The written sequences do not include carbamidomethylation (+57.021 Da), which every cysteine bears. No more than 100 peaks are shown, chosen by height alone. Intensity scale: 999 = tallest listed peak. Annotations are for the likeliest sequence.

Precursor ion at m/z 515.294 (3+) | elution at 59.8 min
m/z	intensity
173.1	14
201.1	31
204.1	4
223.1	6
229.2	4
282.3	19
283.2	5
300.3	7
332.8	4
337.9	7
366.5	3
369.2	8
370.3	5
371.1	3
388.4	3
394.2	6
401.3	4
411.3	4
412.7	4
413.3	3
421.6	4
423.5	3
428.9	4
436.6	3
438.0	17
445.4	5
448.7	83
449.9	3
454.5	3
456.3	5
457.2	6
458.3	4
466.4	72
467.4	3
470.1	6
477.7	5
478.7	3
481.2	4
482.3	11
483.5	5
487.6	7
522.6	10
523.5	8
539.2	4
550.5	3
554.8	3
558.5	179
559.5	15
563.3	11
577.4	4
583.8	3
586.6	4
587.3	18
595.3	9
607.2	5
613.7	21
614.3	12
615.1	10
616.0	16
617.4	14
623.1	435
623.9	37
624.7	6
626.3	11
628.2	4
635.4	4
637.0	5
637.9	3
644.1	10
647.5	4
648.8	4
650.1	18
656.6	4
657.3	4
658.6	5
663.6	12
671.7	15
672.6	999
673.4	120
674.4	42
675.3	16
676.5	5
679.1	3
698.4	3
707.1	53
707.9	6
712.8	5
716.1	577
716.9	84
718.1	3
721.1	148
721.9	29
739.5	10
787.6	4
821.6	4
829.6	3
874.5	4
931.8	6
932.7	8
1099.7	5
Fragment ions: 672.6 [y14^2] | 716.1 [y15^2] | 623.1 [y13^2] | 558.5 [y12^2] | 448.7 [y14^3] | 466.4 [y10^2] | 707.1 [y15-18^2] | 201.1 [b2]
ID: LSVEALGSLGGDLKGK (prob. 0.99)
Modifications: none
Formula: C67H118N18O23
Bonds covered: 5 of 15
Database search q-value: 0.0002
Protein match: Creatine kinase B-type (CKB, P05122)
Residues: 157-172
Protein's organism: Gallus gallus
Observed mass: 1542.860 Da

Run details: Sample source (organism): Gallus gallus. Proteins were proteolysed with trypsin. Data acquired on LTQ Orbitrap Velos. Fragment m/z values are accurate only to about 0.5.